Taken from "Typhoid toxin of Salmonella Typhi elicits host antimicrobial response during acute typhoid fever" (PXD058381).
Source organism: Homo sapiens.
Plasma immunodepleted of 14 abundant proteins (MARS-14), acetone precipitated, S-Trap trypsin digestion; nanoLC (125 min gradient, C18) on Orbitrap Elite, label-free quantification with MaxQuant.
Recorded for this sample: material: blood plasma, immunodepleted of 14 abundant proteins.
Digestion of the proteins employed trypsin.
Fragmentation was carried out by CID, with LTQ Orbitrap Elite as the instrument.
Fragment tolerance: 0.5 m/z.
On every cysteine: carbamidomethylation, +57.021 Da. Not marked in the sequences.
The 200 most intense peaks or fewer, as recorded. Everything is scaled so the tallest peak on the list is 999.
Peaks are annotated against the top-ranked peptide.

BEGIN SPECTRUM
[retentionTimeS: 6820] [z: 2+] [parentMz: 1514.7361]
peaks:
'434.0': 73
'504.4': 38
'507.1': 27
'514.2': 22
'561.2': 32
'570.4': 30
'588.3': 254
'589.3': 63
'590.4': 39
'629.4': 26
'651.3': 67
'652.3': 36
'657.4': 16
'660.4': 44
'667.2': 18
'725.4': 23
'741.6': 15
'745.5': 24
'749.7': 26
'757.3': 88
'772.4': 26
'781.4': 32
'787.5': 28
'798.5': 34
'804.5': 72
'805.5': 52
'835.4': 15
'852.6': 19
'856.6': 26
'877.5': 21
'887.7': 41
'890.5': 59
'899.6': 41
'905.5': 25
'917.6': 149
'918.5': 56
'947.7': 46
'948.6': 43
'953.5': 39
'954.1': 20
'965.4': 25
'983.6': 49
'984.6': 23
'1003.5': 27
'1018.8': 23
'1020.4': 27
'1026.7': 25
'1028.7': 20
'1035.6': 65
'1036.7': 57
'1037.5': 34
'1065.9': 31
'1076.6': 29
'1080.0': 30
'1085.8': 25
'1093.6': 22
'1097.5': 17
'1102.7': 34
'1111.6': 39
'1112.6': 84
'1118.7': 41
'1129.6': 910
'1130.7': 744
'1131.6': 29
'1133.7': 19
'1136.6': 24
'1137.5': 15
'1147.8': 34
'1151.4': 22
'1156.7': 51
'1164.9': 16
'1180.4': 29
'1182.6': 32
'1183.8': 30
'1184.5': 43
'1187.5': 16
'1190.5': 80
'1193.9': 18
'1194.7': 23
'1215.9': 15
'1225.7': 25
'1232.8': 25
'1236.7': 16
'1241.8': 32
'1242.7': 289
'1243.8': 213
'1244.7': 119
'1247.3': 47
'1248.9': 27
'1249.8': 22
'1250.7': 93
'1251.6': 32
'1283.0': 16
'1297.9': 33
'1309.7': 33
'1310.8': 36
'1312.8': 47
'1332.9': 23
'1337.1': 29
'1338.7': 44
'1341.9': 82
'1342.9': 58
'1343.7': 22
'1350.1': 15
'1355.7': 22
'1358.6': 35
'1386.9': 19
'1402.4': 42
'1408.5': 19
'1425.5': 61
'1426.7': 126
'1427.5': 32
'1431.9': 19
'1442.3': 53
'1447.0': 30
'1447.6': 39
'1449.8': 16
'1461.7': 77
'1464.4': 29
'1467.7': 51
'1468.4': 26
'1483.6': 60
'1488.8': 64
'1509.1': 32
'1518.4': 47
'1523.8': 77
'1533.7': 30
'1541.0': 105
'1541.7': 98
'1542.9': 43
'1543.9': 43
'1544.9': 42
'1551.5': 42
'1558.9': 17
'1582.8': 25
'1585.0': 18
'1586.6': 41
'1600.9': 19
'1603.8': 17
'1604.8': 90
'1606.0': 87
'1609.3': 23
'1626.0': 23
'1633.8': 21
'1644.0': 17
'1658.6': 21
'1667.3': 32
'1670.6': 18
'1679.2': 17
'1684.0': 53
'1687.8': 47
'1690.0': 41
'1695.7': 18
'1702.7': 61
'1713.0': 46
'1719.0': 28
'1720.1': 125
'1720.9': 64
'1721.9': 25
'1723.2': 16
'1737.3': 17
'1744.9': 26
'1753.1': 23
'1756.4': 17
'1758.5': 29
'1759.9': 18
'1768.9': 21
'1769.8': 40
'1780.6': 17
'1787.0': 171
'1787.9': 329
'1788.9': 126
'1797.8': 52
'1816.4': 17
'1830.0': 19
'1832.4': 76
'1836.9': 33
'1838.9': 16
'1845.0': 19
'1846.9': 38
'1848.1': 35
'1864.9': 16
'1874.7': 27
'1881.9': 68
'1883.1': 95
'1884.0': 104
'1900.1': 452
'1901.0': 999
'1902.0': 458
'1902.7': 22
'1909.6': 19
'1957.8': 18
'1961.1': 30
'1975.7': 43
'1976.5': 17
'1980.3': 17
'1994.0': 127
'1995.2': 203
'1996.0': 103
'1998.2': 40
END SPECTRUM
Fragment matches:
ion	m/z
y5+	588.3
y7+ +SE	804.5
y8+ +I	917.6
y10+ +PD	1129.6
y11+ +I	1242.7
y12+ +V	1341.9
y15+ +DDF	1719.0
y16+ +Q	1846.9
y17+ +F	1994.0
b5+	651.3
b9+	1035.6
b11+ +FQ	1310.8
b14+ +DDF	1687.8
b15+ +V	1787.0
b16+ +I	1900.1
y5-H2O+	570.4
y10-H2O+	1111.6
y10-NH3+	1112.6
y11-NH3+	1225.7
b8-NH3+	905.5
b13-NH3+	1523.8
b15-H2O+	1768.9
b16-H2O+	1881.9
y5+ iso1	589.3
b5+ iso1	652.3
y8+ iso1	918.5
y10+ iso1	1130.7
y11+ iso1	1243.8
y12+ iso1	1342.9
y16+ iso1	1848.1
Ranked matches:
  KEVYMPSSIFQDDFVIPDISEPGTWK 99%
Theoretical neutral mass: 3027.4576 Da | Error: +0.0 ppm | Intensity explained: 35% | Cleavages seen: 10 of 25 | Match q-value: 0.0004 | Precursor neutral mass: 3027.458 Da | Residues the ladder does not order: K1-M5, P6-I9, D12-F14, P17-D18, S20-E21, P22-K26